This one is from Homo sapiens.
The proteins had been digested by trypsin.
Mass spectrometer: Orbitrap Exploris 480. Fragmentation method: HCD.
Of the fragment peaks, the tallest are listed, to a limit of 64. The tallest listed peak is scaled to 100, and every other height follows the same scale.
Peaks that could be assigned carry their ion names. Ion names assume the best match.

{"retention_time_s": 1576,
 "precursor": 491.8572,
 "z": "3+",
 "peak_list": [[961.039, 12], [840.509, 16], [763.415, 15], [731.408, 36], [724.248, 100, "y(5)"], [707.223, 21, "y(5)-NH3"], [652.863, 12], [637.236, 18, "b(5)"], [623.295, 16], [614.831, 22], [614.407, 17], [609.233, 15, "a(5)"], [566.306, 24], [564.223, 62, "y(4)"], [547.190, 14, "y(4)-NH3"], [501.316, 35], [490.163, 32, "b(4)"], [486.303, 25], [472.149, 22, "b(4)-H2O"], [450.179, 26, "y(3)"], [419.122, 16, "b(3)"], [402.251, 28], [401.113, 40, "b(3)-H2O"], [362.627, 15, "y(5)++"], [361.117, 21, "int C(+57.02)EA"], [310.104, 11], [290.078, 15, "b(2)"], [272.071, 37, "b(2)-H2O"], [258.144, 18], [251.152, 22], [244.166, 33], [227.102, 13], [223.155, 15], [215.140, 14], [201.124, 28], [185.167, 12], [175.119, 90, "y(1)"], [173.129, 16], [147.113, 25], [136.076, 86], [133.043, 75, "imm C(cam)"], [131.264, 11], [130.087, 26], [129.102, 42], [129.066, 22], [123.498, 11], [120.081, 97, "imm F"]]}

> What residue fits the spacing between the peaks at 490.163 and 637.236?
The residue matching the gap of 147.073 is phenylalanine (F), residue mass 147.068.

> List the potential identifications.
EC(+57.02)EAFIC(+57.02)NC(+57.02)DR (almost certain, 99%)

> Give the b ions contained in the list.
b2, b3, b4 and b5.

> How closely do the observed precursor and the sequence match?
Referenced to the computed m/z of 491.8567, the error is +1.0 ppm.

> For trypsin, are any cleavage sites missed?
Count: 0.

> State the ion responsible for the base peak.
Assignment for m/z 724.248: y(5), i.e. the last 5 residues (CNCDR), charge 1+.